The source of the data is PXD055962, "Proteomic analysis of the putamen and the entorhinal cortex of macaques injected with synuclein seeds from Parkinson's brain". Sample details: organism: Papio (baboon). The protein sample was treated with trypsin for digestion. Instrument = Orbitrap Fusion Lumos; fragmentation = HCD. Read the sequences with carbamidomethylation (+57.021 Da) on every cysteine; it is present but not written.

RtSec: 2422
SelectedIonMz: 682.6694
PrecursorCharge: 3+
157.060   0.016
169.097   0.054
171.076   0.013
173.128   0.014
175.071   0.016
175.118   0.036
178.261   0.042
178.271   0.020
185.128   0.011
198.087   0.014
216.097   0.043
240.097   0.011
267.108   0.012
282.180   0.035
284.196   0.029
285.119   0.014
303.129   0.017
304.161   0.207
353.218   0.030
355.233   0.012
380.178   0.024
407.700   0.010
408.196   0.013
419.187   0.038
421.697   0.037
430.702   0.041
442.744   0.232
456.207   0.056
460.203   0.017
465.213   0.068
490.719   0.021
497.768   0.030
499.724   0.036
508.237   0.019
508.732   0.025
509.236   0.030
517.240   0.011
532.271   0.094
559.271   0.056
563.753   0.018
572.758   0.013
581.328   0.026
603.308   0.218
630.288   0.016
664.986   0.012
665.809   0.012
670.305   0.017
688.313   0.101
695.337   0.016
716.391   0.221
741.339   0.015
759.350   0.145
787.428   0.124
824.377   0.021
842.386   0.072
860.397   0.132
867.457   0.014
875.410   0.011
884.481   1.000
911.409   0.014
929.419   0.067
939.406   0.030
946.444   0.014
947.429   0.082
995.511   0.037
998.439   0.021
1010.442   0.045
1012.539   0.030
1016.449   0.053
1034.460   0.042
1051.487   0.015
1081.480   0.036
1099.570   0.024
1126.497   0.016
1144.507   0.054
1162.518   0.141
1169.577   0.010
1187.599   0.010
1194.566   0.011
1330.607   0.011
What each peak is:
157.06 → SS-H2O internal
169.10 → PA internal
175.07 → SS internal
175.12 → y1
185.13 → AL internal
198.09 → SQ-H2O internal
216.10 → SQ internal
282.18 → PAL internal
285.12 → SSQ-H2O internal
303.13 → SSQ internal
304.16 → y2
353.22 → PALA internal
380.18 → b7 2+
419.19 → y3
421.70 → b8-H2O 2+
430.70 → b8 2+
442.74 → y8 2+
460.20 → b4
465.21 → b9-H2O 2+
497.77 → y9-H2O 2+
508.73 → b10-H2O 2+
532.27 → y4
559.27 → b5
572.76 → b11-H2O 2+
581.33 → PALALD internal
603.31 → y5
630.29 → b12 2+
665.81 → b13 2+
670.31 → b6-H2O
688.31 → b6
716.39 → y6
741.34 → b7-H2O
759.35 → b7
787.43 → y7
842.39 → b8-H2O
860.40 → b8
867.46 → y8-NH3
884.48 → y8
929.42 → b9-H2O
947.43 → b9
995.51 → y9-NH3
1012.54 → y9
1016.45 → b10-H2O
1034.46 → b10
1099.57 → y10
1144.51 → b11-H2O
1162.52 → b11
1169.58 → y11-NH3
1330.61 → b13
Putative peptide: KTDDVEATSSQPALALDER - 99%
Calculated monoisotopic mass: 2044.9913 Da
Cleavages seen: 15 of 18
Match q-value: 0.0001
From protein: Microtubule associated protein 1B (MAP1B, A0A096NBM8)
Probable co-eluting peptide: GILAADESVGSM(+15.99)AK, 2+, precursor 682.84. Ions: b3 284.20, b4 355.23, y5 509.24, y7 695.34, y8 824.38, y9 939.41, y10 1010.44, y11 1081.48, y12 1194.57